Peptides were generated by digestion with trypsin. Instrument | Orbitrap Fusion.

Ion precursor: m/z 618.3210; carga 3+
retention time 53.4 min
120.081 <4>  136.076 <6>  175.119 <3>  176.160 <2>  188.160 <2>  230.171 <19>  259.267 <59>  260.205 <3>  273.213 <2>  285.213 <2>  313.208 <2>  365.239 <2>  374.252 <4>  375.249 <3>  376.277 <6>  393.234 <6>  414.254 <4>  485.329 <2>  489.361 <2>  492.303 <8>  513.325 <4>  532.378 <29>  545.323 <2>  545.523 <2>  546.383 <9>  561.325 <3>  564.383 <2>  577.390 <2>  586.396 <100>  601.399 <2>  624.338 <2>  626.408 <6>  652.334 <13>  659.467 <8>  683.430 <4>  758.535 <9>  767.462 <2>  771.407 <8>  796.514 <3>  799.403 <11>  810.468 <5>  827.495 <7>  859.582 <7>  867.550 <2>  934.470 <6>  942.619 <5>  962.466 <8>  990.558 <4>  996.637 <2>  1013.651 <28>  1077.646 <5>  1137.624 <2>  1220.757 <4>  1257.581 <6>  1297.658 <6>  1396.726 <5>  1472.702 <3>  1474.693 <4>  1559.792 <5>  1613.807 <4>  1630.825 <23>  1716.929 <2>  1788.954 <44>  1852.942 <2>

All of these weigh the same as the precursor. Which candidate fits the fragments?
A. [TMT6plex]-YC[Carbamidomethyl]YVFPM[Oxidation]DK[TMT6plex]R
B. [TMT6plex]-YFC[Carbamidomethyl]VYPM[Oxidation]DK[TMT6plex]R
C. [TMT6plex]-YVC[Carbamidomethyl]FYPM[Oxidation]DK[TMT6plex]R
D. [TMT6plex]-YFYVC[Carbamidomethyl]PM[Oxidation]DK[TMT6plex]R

Answer: C
Matched b and y ions stand at 5 for A, 5 for B, 7 for C and 4 for D.

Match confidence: 99%
Assigned peaks:
y1 +R 175.119
y2 +K[TMT6plex] 532.378
b1 +[TMT6plex]-Y 393.234
b2 +V 492.303
b3 +C[Carbamidomethyl] 652.334
b4 +F 799.403
b5 +Y 962.466
y5-CH4SO 827.495
y6-CH4SO 990.558
y7-CH4SO 1137.624
y8-CH4SO 1297.658
y9-CH4SO 1396.726
b8-CH4SO 1257.581
a1 365.239
a3 624.338
a4 771.407
a5 934.470
p 1852.942
imm. F 120.081
imm. Y 136.076
intact tag 230.171